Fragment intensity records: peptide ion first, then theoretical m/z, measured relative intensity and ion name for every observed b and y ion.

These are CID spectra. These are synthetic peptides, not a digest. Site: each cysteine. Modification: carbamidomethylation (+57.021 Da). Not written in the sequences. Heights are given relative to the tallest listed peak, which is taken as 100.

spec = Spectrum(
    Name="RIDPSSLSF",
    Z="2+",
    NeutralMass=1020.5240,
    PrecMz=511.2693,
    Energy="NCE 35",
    msms={166.086: (39, "y1"), 253.118: (65, "y2"), 270.192: (2, "b2"), 366.202: (8, "y3"), 385.219: (28, "b3"), 428.730: (93, "b8^2"), 453.234: (4, "y4"), 482.272: (2, "b4"), 569.304: (6, "b5"), 637.319: (10, "y6"), 656.336: (14, "b6"), 752.346: (3, "y7"), 769.420: (100, "b7"), 856.452: (80, "b8")}
)

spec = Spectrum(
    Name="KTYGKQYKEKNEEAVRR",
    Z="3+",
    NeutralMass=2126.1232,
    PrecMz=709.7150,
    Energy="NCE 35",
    msms={251.166: (1, "y4^2"), 315.688: (3, "y5^2"), 331.220: (1, "y2"), 437.230: (2, "y7^2"), 501.326: (20, "y4"), 565.799: (2, "y9^2"), 578.330: (7, "b5"), 627.846: (4, "b10^2"), 629.847: (3, "y10^2"), 630.368: (5, "y5"), 684.867: (2, "b11^2"), 749.388: (2, "b12^2"), 759.411: (1, "y6"), 775.408: (11, "y12^2"), 813.910: (2, "b13^2"), 839.455: (13, "y13^2"), 867.966: (22, "y14^2"), 873.454: (2, "y7"), 898.963: (2, "b15^2"), 949.498: (100, "y15^2"), 977.013: (23, "b16^2"), 997.547: (2, "b8"), 1000.021: (82, "y16^2"), 1001.549: (21, "y8"), 1126.589: (3, "b9")}
)

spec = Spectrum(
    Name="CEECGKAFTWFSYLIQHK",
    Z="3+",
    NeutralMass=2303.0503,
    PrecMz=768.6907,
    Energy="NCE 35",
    msms={263.161: (2, "y4^2"), 284.172: (12, "y2"), 290.081: (10, "b2"), 319.703: (3, "y5^2"), 382.639: (1, "b6^2"), 401.235: (9, "y6^2"), 412.230: (11, "y3"), 418.157: (3, "b7^2"), 419.123: (11, "b3"), 444.751: (13, "y7^2"), 491.691: (4, "b8^2"), 518.285: (13, "y8^2"), 525.314: (41, "y4"), 542.215: (8, "b9^2"), 579.154: (8, "b4"), 611.324: (15, "y9^2"), 635.255: (14, "b10^2"), 636.175: (25, "b5"), 638.398: (48, "y5"), 661.848: (16, "y10^2"), 708.789: (16, "b11^2"), 735.382: (10, "y11^2"), 752.305: (30, "b12^2"), 801.462: (44, "y6"), 833.837: (6, "b13^2"), 834.948: (12, "y13^2"), 835.307: (17, "b7"), 863.459: (22, "y14^2"), 888.494: (100, "y7"), 890.379: (24, "b14^2"), 943.475: (29, "y15^2"), 946.921: (5, "b15^2"), 982.376: (17, "b8"), 1007.996: (51, "y16^2"), 1010.950: (5, "b16^2"), 1035.562: (53, "y8"), 1072.517: (2, "y17^2"), 1079.480: (23, "b17^2"), 1083.423: (19, "b9"), 1221.641: (11, "y9"), 1269.503: (10, "b10"), 1322.689: (5, "y10"), 1416.571: (3, "b11"), 1469.758: (1, "y11"), 1503.603: (1, "b12")}
)

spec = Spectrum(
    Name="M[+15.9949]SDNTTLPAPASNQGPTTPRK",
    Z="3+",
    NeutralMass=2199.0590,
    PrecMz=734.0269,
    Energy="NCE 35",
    msms={235.075: (2, "b2"), 350.102: (3, "b3"), 400.267: (2, "y3"), 464.145: (4, "b4"), 501.314: (2, "y4"), 543.289: (2, "y10^2"), 565.192: (5, "b5"), 627.333: (13, "y12^2"), 662.852: (2, "y13^2"), 666.240: (3, "b6"), 699.415: (4, "y6"), 711.378: (100, "y14^2"), 756.436: (2, "y7"), 767.920: (22, "y15^2"), 779.324: (4, "b7"), 818.444: (42, "y16^2"), 868.968: (23, "y17^2"), 925.990: (25, "y18^2"), 947.414: (4, "b9"), 983.503: (21, "y19^2"), 1027.019: (4, "y20^2"), 1027.484: (6, "b20^2")}
)

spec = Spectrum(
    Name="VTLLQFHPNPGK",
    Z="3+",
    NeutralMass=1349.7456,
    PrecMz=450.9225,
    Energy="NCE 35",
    msms={201.123: (15, "b2"), 301.187: (1, "y3"), 398.709: (3, "y7^2"), 427.292: (2, "b4"), 462.738: (5, "y8^2"), 512.283: (5, "y5"), 519.280: (22, "y9^2"), 575.822: (100, "y10^2"), 602.827: (2, "b11^2"), 626.346: (50, "y11^2")}
)

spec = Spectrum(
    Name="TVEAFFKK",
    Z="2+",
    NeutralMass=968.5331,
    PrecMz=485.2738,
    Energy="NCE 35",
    msms={147.113: (2, "y1"), 201.123: (24, "b2"), 275.208: (2, "y2"), 330.166: (5, "b3"), 385.216: (7, "y6^2"), 401.203: (3, "b4"), 422.276: (6, "y3"), 434.750: (10, "y7^2"), 548.271: (2, "b5"), 569.345: (11, "y4"), 640.382: (24, "y5"), 695.340: (3, "b6"), 769.424: (100, "y6"), 823.435: (2, "b7"), 868.493: (1, "y7")}
)

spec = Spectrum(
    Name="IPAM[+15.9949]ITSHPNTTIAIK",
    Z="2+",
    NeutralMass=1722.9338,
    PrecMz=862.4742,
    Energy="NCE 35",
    msms={331.234: (19, "y3"), 429.217: (19, "b4"), 444.318: (6, "y4"), 542.301: (12, "b5"), 640.819: (19, "b12^2"), 648.370: (12, "y12^2"), 697.361: (19, "b13^2"), 721.887: (38, "y13^2"), 730.380: (6, "b7"), 732.879: (100, "b14^2"), 757.406: (44, "y14^2"), 789.421: (19, "b15^2"), 805.932: (88, "y15^2"), 994.568: (31, "y9"), 1081.600: (31, "y10"), 1182.648: (56, "y11"), 1280.630: (12, "b12"), 1295.732: (19, "y12"), 1393.714: (25, "b13"), 1442.767: (6, "y13"), 1464.752: (19, "b14"), 1513.804: (19, "y14"), 1577.836: (19, "b15")}
)

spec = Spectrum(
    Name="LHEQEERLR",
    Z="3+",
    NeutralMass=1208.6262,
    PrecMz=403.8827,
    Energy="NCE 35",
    msms={175.119: (1, "y1"), 222.656: (6, "y3^2"), 251.150: (24, "b2"), 287.177: (38, "y4^2"), 288.203: (2, "y2"), 380.193: (3, "b3"), 415.728: (8, "y6^2"), 480.249: (100, "y7^2"), 548.778: (16, "y8^2"), 637.294: (8, "b5")}
)